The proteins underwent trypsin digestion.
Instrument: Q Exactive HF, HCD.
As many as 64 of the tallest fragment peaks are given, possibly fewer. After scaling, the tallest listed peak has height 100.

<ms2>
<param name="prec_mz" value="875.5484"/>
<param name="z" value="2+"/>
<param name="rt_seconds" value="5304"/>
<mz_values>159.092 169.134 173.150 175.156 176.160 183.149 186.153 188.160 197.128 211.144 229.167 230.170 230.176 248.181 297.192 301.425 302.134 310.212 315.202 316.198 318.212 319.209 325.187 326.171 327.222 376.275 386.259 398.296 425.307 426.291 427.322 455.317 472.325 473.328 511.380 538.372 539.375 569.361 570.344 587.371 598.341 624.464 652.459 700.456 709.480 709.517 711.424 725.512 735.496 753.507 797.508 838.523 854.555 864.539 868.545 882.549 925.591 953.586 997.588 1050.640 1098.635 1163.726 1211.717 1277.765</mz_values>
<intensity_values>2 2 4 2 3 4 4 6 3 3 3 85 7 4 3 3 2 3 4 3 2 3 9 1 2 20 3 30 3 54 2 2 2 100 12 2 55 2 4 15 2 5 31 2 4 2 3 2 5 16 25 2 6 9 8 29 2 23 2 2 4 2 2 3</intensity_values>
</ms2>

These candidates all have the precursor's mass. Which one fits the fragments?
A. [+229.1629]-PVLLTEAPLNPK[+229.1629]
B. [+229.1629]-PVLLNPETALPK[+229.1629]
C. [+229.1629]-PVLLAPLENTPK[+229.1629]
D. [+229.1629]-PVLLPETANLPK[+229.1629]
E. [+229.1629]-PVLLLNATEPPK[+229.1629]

Pick A, [+229.1629]-PVLLTEAPLNPK[+229.1629]. The number of matched b and y ions is 19 for A, 9 for B, 9 for C, 11 for D and 9 for E.

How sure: confident
Peaks accounted for: {"int PL-CO": 183.149, "int PL": 211.144, "intact tag": 230.170, "int TEA": 302.134, "int PLN": 325.187, "b1": 327.222, "y1": 376.275, "a2": 398.296, "b2": 426.291, "y2-H2O": 455.317, "y2": 473.328, "a3": 511.380, "b3": 539.375, "y3-H2O": 569.361, "y3-NH3": 570.344, "y3": 587.371, "a4": 624.464, "b4": 652.459, "y4": 700.456, "a5": 725.512, "b5-H2O": 735.496, "b5": 753.507, "y5": 797.508, "a6": 854.555, "b6-H2O": 864.539, "y6": 868.545, "b6": 882.549, "a7": 925.591, "b7": 953.586, "y7": 997.588, "b8": 1050.640, "y8": 1098.635, "b9": 1163.726, "y9": 1211.717, "b10": 1277.765}